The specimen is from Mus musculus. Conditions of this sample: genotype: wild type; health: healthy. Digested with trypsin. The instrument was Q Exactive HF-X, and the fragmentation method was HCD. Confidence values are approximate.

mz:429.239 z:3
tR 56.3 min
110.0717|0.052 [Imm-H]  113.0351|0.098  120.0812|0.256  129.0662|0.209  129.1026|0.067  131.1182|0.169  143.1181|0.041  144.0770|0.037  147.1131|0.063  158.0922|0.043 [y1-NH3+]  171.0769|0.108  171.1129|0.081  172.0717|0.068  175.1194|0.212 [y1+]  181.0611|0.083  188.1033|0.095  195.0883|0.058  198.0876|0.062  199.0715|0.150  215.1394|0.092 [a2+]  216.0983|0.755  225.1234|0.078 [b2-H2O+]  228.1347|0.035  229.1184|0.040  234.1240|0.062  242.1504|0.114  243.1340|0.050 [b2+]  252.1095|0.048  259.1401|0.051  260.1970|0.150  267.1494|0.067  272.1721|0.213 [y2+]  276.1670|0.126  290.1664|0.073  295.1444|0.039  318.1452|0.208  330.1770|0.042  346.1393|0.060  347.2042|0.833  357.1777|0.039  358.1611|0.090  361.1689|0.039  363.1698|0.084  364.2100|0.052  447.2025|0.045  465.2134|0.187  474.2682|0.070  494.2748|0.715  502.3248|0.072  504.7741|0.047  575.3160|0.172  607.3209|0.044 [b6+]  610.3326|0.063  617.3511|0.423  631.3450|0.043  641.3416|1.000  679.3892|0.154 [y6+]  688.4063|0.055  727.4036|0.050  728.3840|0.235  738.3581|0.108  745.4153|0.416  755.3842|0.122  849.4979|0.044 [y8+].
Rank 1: LEGHGLPT(-18.01)NLPR, 35% / something unlisted, 65%
Neutral mass: 1284.695 Da